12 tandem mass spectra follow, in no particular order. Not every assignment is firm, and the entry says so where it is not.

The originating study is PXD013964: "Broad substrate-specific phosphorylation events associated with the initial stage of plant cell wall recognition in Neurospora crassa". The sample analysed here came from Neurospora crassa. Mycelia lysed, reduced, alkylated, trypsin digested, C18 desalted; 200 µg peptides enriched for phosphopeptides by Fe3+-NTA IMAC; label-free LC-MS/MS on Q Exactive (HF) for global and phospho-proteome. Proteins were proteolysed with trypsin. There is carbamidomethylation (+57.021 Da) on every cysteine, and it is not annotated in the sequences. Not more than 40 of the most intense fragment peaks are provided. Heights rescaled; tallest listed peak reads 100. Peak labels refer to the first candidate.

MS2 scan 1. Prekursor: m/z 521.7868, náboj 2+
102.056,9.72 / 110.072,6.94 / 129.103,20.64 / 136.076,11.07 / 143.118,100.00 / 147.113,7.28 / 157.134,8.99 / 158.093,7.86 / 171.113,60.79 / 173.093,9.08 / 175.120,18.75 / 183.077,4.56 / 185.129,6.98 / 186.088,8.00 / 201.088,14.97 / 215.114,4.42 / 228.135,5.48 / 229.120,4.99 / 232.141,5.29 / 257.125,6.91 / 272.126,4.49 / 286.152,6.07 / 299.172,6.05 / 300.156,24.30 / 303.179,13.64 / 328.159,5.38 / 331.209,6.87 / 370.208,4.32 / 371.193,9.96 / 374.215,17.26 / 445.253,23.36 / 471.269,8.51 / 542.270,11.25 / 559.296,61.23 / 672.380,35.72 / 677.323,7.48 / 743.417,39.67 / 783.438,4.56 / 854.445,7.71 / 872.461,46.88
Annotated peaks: 102.056: immonium E, 143.118: a(2), 157.134: int. AI-CO, 158.093: y(1)-NH3, 171.113: b(2), 173.093: int. EA-CO, 175.120: y(1), 183.077: int. EA-H2O, 185.129: int. AI, 186.088: int. NA, 201.088: int. EA, 215.114: y(2)-NH3, 228.135: int. IN, 229.120: int. VE, 232.141: y(2), 257.125: int. NAA, 286.152: y(3)-NH3, 299.172: int. AIN, 300.156: b(3), 303.179: y(3), 370.208: int. AINA, 371.193: b(4), 374.215: y(4), 445.253: y(5), 542.270: y(6)-NH3, 559.296: y(6), 672.380: y(7), 743.417: y(8), 854.445: y(9)-H2O, 872.461: y(9)
Peptide matches:
1. AVEAINAAAGR | 99%

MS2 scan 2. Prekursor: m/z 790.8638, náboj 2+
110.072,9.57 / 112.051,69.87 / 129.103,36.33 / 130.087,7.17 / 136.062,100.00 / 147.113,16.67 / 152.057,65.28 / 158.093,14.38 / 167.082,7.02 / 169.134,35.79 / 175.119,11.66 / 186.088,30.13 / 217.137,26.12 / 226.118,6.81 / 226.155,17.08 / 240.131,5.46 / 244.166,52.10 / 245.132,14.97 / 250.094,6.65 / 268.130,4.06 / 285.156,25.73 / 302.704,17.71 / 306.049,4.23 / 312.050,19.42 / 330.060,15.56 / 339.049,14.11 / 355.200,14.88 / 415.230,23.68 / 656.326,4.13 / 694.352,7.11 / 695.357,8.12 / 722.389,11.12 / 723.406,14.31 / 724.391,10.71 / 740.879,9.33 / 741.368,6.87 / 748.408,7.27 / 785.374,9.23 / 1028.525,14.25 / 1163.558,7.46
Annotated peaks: 129.103: y(1)-H2O, 130.087: y(1)-NH3, 147.113: y(1), 158.093: a(2), 186.088: b(2), 226.155: y(2)-H2O, 244.166: y(2), 268.130: b(3)-NH3, 285.156: b(3), 355.200: y(3)-H2O, 656.326: int. PKVESD, 785.374: y(7)-H2O, 1028.525: y(9)
Peptide matches:
1. NAVS(ph)TPKVESDEPK | 45%
2. NAVST(ph)PKVESDEPK | 40%
3. NAVSTPKVES(ph)DEPK | 5%
These differ only in where the modification sits.

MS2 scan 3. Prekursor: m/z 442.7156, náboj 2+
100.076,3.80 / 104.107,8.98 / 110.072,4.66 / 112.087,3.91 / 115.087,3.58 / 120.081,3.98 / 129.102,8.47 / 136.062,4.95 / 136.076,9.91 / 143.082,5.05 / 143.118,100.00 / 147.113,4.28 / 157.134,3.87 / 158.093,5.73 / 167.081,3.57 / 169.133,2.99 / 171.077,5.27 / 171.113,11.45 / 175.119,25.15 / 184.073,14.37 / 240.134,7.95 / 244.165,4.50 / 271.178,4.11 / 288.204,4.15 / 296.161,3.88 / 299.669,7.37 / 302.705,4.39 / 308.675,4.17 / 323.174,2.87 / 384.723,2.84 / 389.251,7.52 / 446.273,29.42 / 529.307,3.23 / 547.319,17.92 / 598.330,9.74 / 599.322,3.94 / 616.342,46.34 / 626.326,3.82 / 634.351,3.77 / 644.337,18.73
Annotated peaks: 112.087: immonium R-NH3, 143.118: a(2), 158.093: y(1)-NH3, 171.113: b(2), 175.119: y(1), 240.134: b(3)-H3PO4, 271.178: y(2)-NH3, 288.204: y(2), 308.675: y(6)-H3PO4 2+, 389.251: y(3), 446.273: y(4), 529.307: y(5)-H2O, 547.319: y(5), 616.342: y(6)-H3PO4
Peptide matches:
1. GIS(ph)TGTLR | 99%

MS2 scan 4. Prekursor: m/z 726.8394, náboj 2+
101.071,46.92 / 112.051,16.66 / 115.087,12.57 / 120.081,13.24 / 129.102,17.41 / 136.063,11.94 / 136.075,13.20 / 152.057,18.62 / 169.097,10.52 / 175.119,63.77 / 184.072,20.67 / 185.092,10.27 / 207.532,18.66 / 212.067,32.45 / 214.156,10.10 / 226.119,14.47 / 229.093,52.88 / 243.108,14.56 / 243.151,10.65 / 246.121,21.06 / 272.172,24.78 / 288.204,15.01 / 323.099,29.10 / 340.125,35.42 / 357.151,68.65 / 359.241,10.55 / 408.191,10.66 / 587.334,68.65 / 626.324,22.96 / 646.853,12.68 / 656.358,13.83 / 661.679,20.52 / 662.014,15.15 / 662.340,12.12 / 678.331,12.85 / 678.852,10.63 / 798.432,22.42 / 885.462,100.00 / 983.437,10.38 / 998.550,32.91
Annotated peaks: 101.071: immonium Q, 175.119: y(1), 212.067: b(2)-NH3, 229.093: b(2), 243.108: int. NQ, 288.204: y(2), 340.125: b(3)-NH3, 357.151: b(3), 359.241: y(3), 587.334: y(5), 656.358: y(6)-H3PO4, 798.432: y(8)-H3PO4, 885.462: y(9)-H3PO4, 983.437: y(9), 998.550: y(10)-H3PO4
Peptide matches:
1. NNQISAAS(ph)PMALR | 99%

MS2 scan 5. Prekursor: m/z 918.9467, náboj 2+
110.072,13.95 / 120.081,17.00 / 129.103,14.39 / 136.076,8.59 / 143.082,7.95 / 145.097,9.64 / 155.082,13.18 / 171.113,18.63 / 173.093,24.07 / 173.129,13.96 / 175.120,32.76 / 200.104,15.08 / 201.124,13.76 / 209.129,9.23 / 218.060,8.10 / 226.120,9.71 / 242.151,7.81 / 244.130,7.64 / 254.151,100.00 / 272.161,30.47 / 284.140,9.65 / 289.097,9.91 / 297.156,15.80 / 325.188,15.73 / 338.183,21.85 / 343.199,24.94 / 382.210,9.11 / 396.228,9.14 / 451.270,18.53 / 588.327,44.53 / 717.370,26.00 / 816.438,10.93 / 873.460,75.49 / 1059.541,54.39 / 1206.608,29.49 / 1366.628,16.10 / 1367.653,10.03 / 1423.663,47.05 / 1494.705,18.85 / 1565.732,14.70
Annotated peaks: 110.072: immonium H, 120.081: immonium F, 136.076: immonium Y, 143.082: int. AA, 145.097: a(2), 155.082: b(2)-H2O, 171.113: int. VA, 173.093: b(2), 173.129: int. TV-CO, 175.120: y(1), 200.104: int. AAG, 201.124: int. TV, 218.060: int. GC, 242.151: int. VAA, 254.151: b(3)-H2O, 272.161: b(3), 289.097: int. AGC, 325.188: b(4)-H2O, 338.183: y(2), 343.199: b(4), 396.228: b(5)-H2O, 451.270: y(3), 588.327: y(4), 717.370: y(5), 816.438: y(6), 873.460: y(7), 1059.541: y(8), 1206.608: y(9), 1366.628: y(10), 1423.663: y(11), 1494.705: y(12), 1565.732: y(13)
Peptide matches:
1. ATVAAGCFWGVEHLYR | 99%

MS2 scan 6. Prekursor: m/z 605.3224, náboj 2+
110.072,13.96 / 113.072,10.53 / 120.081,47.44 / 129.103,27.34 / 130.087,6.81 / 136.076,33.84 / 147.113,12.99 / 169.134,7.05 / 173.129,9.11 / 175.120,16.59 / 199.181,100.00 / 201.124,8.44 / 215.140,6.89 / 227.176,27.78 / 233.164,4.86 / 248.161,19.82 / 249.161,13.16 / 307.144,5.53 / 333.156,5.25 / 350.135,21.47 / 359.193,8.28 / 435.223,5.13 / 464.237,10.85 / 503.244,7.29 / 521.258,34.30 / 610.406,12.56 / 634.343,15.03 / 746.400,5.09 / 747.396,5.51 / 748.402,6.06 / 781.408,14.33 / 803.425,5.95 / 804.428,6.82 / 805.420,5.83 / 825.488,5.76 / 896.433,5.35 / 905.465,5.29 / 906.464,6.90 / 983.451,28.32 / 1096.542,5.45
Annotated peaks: 120.081: immonium F, 129.103: y(1)-H2O, 130.087: y(1)-NH3, 147.113: y(1), 173.129: int. LS-CO, 199.181: a(2), 201.124: int. LS, 227.176: b(2), 248.161: y(2), 350.135: int. SDF, 359.193: y(3)-H2O, 464.237: y(4), 503.244: y(5)-H2O, 521.258: y(5), 634.343: y(6), 746.400: b(7), 781.408: y(7), 896.433: y(8), 1096.542: y(10)
Peptide matches:
1. ILSDFIGSETK | 99%

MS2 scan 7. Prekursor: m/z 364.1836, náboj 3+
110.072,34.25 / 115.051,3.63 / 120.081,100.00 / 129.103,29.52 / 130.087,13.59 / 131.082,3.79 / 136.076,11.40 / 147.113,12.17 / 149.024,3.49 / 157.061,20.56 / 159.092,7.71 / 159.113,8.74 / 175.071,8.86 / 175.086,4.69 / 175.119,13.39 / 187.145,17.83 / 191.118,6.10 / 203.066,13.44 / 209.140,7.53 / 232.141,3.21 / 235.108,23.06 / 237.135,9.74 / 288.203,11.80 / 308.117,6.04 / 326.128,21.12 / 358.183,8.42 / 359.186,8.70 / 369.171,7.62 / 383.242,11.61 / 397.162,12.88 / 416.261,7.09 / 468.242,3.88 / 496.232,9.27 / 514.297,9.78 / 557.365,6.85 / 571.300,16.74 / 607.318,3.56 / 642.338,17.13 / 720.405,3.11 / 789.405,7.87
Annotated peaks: 110.072: immonium H, 120.081: immonium F, 129.103: y(1)-H2O, 130.087: y(1)-NH3, 147.113: y(1), 159.113: a(2), 175.071: int. SD-CO, 203.066: int. SD, 209.140: int. HV-CO, 237.135: int. HV, 326.128: int. GMH, 358.183: precursor-H2O 3+, 383.242: y(3), 397.162: int. AGMH, 496.232: y(9) 2+, 571.300: y(5), 642.338: y(6), 789.405: y(7)
Peptide matches:
1. VSDFAGMHVK | 99%

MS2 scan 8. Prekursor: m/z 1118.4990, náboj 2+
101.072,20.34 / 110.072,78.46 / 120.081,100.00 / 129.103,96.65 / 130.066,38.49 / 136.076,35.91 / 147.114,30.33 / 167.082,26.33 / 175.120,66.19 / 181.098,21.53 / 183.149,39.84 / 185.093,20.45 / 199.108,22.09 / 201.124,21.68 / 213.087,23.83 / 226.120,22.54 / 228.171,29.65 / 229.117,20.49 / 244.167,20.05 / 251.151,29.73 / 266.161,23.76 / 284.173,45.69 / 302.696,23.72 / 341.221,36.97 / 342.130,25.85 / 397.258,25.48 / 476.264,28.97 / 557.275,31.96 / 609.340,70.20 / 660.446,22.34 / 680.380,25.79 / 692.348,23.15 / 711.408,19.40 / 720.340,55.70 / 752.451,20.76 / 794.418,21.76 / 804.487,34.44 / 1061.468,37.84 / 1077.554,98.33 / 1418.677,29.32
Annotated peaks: 110.072: immonium H, 129.103: y(1)-H2O, 136.076: immonium Y, 147.114: y(1), 185.093: int. DP-CO, 213.087: int. DP, 228.171: b(2), 251.151: int. LH, 266.161: y(2)-H2O, 284.173: y(2), 342.130: int. PED, 397.258: y(3), 557.275: b(5)-H3PO4, 609.340: y(5), 680.380: y(6), 720.340: b(6)-H3PO4, 794.418: y(7), 1061.468: b(9)-H3PO4, 1077.554: y(9), 1418.677: y(12)
Peptide matches:
1. KVS(ph)MEYPEDPWNAPDLHK | 90%

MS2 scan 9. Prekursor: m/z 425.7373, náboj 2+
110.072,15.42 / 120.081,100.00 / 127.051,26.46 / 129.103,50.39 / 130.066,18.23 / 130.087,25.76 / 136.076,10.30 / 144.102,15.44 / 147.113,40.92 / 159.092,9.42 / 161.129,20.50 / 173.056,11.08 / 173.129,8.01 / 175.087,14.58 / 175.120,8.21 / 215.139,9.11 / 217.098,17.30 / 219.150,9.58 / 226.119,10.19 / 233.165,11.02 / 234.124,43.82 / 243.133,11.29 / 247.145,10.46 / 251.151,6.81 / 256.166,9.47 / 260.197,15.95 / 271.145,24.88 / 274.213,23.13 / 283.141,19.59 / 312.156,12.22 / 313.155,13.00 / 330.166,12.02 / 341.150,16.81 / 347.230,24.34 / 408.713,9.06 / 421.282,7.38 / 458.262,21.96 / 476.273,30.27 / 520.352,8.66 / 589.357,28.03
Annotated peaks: 120.081: immonium F, 129.103: y(1)-H2O, 130.087: y(1)-NH3, 147.113: y(1), 215.139: int. LE-CO, 234.124: a(2), 243.133: int. LE, 260.197: y(2), 312.156: int. LES-H2O, 330.166: int. LES, 347.230: y(3), 458.262: y(4)-H2O, 476.273: y(4), 589.357: y(5)
Peptide matches:
1. NFLESLK | 98%

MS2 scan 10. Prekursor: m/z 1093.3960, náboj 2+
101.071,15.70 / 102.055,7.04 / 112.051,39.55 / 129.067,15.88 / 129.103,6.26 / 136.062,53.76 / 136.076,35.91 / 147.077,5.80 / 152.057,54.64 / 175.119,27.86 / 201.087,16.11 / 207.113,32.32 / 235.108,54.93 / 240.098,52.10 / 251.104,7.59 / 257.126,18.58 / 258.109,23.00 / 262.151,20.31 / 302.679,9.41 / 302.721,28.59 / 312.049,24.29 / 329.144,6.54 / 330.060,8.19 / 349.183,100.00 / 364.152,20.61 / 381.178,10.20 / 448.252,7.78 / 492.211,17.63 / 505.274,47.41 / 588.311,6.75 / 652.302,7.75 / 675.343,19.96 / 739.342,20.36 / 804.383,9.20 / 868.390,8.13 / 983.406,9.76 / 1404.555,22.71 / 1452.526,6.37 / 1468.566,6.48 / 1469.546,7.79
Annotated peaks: 101.071: immonium Q, 102.055: immonium E, 136.076: immonium Y, 175.119: y(1), 201.087: int. AE, 207.113: a(2), 235.108: b(2), 240.098: int. EQ-H2O, 257.126: int. QQ, 258.109: int. EQ, 262.151: y(2), 329.144: int. AEQ, 349.183: y(3), 364.152: b(3), 448.252: y(4), 492.211: b(4), 505.274: y(5), 588.311: y(6)-CH4SO, 675.343: y(7)-CH4SO, 739.342: y(7), 804.383: y(8)-CH4SO, 868.390: y(8), 983.406: y(9)
Peptide matches:
1. YAEQQGS(ph)DDEDESM(ox)GVSSR | 99%

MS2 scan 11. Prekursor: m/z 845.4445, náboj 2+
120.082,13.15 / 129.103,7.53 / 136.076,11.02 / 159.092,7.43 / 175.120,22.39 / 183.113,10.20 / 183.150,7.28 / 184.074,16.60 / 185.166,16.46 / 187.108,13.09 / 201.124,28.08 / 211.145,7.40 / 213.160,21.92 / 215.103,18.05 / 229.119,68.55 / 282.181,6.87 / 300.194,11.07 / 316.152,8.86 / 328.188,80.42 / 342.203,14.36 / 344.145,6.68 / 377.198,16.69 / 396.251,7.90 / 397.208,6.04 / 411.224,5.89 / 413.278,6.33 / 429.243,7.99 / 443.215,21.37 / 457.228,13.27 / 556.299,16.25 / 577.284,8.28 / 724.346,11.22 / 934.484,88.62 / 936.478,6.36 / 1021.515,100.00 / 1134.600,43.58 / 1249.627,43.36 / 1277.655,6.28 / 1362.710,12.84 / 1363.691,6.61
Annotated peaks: 120.082: immonium F, 175.120: y(1), 183.150: int. PI-CO, 185.166: int. VL-CO, 187.108: int. DV-CO, 201.124: a(2), 211.145: int. PI, 213.160: int. VL, 215.103: int. DV, 229.119: b(2), 300.194: a(3), 316.152: int. DIS, 328.188: b(3), 342.203: int. LDI, 377.198: y(3), 443.215: int. DVLD, 556.299: b(5), 724.346: y(6), 934.484: y(8), 1021.515: y(9), 1134.600: y(10), 1249.627: y(11), 1362.710: y(12)
Peptide matches:
1. LDVLDISPIFAEAMR | 99%

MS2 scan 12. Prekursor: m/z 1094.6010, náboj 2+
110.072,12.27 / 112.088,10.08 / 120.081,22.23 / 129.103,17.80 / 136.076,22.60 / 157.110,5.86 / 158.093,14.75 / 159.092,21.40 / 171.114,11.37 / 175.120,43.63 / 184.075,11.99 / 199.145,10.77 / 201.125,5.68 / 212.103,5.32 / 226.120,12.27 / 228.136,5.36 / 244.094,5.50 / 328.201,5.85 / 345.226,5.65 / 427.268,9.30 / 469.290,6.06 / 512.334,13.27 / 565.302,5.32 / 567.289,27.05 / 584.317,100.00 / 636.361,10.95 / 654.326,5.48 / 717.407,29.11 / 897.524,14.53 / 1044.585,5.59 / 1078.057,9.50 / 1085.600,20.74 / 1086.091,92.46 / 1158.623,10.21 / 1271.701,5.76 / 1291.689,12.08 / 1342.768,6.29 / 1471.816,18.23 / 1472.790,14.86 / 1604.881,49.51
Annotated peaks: 112.088: immonium R-NH3, 120.081: immonium F, 157.110: y(1)-H2O, 158.093: y(1)-NH3, 159.092: immonium W, 171.114: int. GL, 175.120: y(1), 201.125: int. SL, 228.136: int. NL, 244.094: int. QD, 328.201: y(3)-NH3, 345.226: y(3), 427.268: y(4)-NH3, 469.290: b(4), 567.289: b(5)-NH3, 584.317: b(5), 636.361: b(11) 2+, 654.326: b(6)-NH3, 717.407: y(6), 897.524: b(8), 1044.585: b(9), 1085.600: precursor-H2O 2+, 1086.091: precursor-NH3 2+, 1158.623: b(10), 1271.701: b(11), 1291.689: y(11), 1342.768: b(12), 1471.816: b(13), 1604.881: y(14)
Peptide matches:
1. RLAQDSLLFNLAESWVGLR | 99%